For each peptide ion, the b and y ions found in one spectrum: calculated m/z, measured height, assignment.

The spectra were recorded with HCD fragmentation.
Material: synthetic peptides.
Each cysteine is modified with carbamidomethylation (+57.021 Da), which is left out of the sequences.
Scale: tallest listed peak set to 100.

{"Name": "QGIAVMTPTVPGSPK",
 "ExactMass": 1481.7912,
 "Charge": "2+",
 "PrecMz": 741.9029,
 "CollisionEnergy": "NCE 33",
 "x": [147.113, 186.087, 244.166, 299.171, 331.198, 370.208, 388.219, 391.724, 469.277, 485.272, 584.340, 600.317, 685.388, 701.365, 782.441, 883.488, 1014.529, 1095.587, 1113.597, 1184.634, 1297.718],
 "y": [3, 24, 20, 44, 4, 17, 1, 3, 5, 100, 6, 2, 2, 2, 45, 27, 40, 1, 16, 19, 2],
 "assignment": ["y1", "b2", "y2", "b3", "y3", "b4", "y4", "y8++", "b5", "y5", "y6", "b6", "y7", "b7", "y8", "y9", "y10", "b11", "y11", "y12", "y13"]}

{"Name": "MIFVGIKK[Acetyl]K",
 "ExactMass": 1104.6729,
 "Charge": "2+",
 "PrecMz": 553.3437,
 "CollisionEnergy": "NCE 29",
 "x": [147.113, 245.132, 308.213, 317.218, 357.747, 392.200, 395.238, 431.281, 445.313, 487.823, 491.269, 548.290, 558.397, 615.419, 661.374, 714.487, 789.469, 861.556, 959.575, 974.640],
 "y": [7, 62, 4, 14, 8, 41, 4, 90, 14, 25, 4, 3, 7, 82, 4, 43, 4, 100, 3, 8],
 "assignment": ["y1", "b2", "y5++", "y2", "y6++", "b3", "b7++", "y7++", "y3", "y8++", "b4", "b5", "y4", "y5", "b6", "y6", "b7", "y7", "b8", "y8"]}

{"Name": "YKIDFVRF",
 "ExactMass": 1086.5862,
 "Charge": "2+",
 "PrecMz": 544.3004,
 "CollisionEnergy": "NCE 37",
 "x": [166.086, 292.166, 322.187, 405.250, 421.256, 462.769, 568.324, 667.345, 683.351, 796.435, 924.530],
 "y": [15, 17, 4, 8, 13, 5, 48, 1, 60, 100, 8],
 "assignment": ["y1", "b2", "y2", "b3", "y3", "y7++", "y4", "b5", "y5", "y6", "y7"]}

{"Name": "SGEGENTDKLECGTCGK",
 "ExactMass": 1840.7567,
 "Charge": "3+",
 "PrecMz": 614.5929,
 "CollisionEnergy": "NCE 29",
 "x": [145.061, 147.113, 204.134, 274.103, 331.125, 364.165, 465.213, 522.234, 526.747, 584.260, 634.784, 682.265, 691.806, 756.327, 784.838, 811.307, 849.359, 877.870, 924.391],
 "y": [23, 2, 6, 11, 2, 6, 2, 14, 6, 10, 17, 24, 40, 16, 100, 16, 24, 16, 14],
 "assignment": ["b2", "y1", "y2", "b3", "b4", "y3", "y4", "y5", "y9++", "y10++", "y11++", "y6", "y12++", "y13++", "y14++", "y7", "y15++", "y16++", "y8"]}

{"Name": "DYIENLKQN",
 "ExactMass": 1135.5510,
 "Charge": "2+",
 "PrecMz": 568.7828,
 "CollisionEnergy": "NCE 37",
 "x": [133.061, 261.119, 279.098, 373.196, 389.214, 392.182, 502.298, 616.341, 745.384, 858.468],
 "y": [26, 26, 100, 4, 59, 11, 19, 19, 22, 7],
 "assignment": ["y1", "y2", "b2", "y6++", "y3", "b3", "y4", "y5", "y6", "y7"]}

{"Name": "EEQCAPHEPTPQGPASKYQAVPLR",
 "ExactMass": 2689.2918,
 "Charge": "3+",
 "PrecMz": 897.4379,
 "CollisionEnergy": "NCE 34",
 "x": [175.119, 259.092, 288.203, 385.256, 387.151, 484.324, 487.793, 531.309, 547.182, 555.361, 566.827, 590.240, 615.354, 618.219, 643.864, 683.420, 707.894, 756.420, 806.944, 846.483, 852.331, 855.470, 919.992, 974.578, 981.373, 988.521, 1004.447, 1037.047, 1061.610, 1072.566, 1078.426, 1132.647, 1179.474, 1229.700, 1286.722, 1404.585, 1414.780, 1461.606, 1511.833, 1612.881, 1709.933, 1838.976],
 "y": [35, 12, 2, 86, 14, 21, 6, 6, 7, 36, 2, 3, 14, 8, 22, 43, 3, 60, 7, 100, 15, 22, 6, 24, 26, 7, 1, 18, 34, 3, 3, 15, 11, 36, 50, 4, 8, 5, 23, 2, 24, 3],
 "assignment": ["y1", "b2", "y2", "y3", "b3", "y4", "y8++", "y9++", "b4", "y5", "y10++", "b10++", "y11++", "b5", "y12++", "y6", "y13++", "y14++", "y15++", "y7", "b7", "y16++", "y17++", "y8", "b8", "y18++", "b18++", "y19++", "y9", "y20++", "b9", "y10", "b10", "y11", "y12", "b12", "y13", "b13", "y14", "y15", "y16", "y17"]}

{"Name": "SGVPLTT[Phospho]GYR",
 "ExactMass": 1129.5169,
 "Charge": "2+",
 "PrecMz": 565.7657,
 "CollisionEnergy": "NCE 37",
 "x": [145.061, 175.119, 244.129, 338.182, 395.204, 444.205, 677.265, 887.402],
 "y": [21, 40, 22, 15, 100, 71, 30, 55],
 "assignment": ["b2", "y1", "b3", "y2", "y3", "y7++", "y5", "y7"]}